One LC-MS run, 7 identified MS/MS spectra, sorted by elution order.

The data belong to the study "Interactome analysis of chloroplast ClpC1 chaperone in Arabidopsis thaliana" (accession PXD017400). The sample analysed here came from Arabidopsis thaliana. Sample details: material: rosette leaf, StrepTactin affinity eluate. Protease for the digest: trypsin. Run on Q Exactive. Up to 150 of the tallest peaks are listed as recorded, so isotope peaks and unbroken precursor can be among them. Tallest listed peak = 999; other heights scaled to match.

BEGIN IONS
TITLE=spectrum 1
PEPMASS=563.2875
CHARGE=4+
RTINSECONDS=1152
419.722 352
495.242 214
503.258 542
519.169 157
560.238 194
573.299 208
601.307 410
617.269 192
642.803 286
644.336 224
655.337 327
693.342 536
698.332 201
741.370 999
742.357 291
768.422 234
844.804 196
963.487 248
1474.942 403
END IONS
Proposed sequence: KVNEPSIPTSAYHSHVPSSGR [fairly confident]
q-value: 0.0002; Measured neutral mass: 2249.121 Da
What each peak is:
503.258  y5
693.342  y13++
655.337  b6
642.803  y12++
963.487  y9
768.422  b7
644.336  b12++

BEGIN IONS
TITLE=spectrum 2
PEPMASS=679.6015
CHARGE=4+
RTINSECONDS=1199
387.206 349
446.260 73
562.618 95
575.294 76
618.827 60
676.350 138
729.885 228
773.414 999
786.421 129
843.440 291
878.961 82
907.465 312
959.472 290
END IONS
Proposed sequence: GSELKVDKKEDTQLNAGEPTEEGIK [fairly confident]
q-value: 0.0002; Measured neutral mass: 2714.377 Da
What each peak is:
773.414  y7
387.206  y7++
907.465  b17++
843.440  b15++
959.472  y9
729.885  b13++
676.350  y6
786.421  b14++
562.618  b15+++
878.961  b16++
575.294  y5
446.260  y4

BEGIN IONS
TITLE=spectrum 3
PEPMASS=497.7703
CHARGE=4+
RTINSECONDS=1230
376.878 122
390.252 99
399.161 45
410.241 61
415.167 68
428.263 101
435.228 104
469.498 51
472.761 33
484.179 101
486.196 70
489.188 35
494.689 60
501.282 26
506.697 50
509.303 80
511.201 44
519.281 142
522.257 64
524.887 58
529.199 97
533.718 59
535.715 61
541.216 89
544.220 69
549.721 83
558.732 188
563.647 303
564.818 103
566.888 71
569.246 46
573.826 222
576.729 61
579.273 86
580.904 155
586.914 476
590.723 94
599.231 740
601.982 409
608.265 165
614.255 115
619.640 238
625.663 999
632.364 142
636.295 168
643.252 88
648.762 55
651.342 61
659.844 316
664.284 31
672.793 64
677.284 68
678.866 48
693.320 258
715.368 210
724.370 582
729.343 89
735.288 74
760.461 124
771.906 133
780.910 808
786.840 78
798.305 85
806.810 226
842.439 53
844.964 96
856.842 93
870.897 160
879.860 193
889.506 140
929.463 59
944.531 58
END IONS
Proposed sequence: LADKLEGDEKEKIEAATK [confident]
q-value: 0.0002; Measured neutral mass: 1987.052 Da
What each peak is:
625.663  y17+++
780.910  y14++
724.370  y13++
601.982  y16+++
659.844  y12++
563.647  y15+++
573.826  y10++
715.368  y13-H2O++
632.364  y6
519.281  y5
889.506  y8
771.906  y14-H2O++
760.461  y7
564.818  y10-H2O++
844.964  y15++
509.303  y9++
651.342  y12-NH3++
410.241  b4-H2O
929.463  y17-NH3++
842.439  b8
469.498  y17++++
678.866  b12++

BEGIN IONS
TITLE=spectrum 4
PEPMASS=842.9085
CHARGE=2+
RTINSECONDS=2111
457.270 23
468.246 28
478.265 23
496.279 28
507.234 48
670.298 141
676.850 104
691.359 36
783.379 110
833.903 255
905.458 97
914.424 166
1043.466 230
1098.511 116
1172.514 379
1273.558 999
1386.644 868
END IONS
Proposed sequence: QGIITEEMLYC[+57.0215]ATR [confident]
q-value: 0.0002; Measured neutral mass: 1683.802 Da
What each peak is:
1273.558  y10
1386.644  y11
1172.514  y9
833.903  precursor-H2O++
1043.466  y8
914.424  y7
670.298  y5
783.379  y6
507.234  y4
496.279  b5-NH3
457.270  int(IITE)

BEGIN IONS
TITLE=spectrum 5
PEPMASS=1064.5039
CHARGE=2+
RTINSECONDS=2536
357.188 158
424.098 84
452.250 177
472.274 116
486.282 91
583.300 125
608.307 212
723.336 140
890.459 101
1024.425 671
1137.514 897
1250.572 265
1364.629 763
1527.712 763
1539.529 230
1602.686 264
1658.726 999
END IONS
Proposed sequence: TPASIMYNILGEDDGEAGFK [fairly confident]
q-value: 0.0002; Measured neutral mass: 2126.993 Da
What each peak is:
1658.726  y15
1137.514  y11
1527.712  y14
1364.629  y13
1024.425  y10
1250.572  y12
608.307  y6
452.250  b5-H2O
723.336  y7
583.300  b6-H2O

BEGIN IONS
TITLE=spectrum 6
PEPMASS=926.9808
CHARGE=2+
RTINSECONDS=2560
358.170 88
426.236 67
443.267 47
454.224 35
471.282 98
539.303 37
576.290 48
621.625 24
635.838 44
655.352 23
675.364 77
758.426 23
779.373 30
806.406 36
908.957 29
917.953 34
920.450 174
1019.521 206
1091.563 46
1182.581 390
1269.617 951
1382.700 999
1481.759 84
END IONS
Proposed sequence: IGSNVLSYVNMVC[+57.0215]AGLR [confident]
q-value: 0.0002; Measured neutral mass: 1851.947 Da
What each peak is:
1382.700  y12
1269.617  y11
1182.581  y10
1019.521  y9
920.450  y8
1481.759  y13
675.364  y6
576.290  y5
806.406  y7

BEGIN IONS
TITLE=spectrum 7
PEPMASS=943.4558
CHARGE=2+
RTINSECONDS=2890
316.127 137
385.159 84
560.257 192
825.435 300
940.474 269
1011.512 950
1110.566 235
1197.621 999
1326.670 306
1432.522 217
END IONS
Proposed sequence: [-17.0265]-QYVWESVADSSSYLIR [fairly confident]
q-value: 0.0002; Measured neutral mass: 1884.897 Da
What each peak is:
1197.621  y11
1011.512  y9
1326.670  y12
825.435  y7
940.474  y8
1110.566  y10
560.257  b4
316.127  int(WE)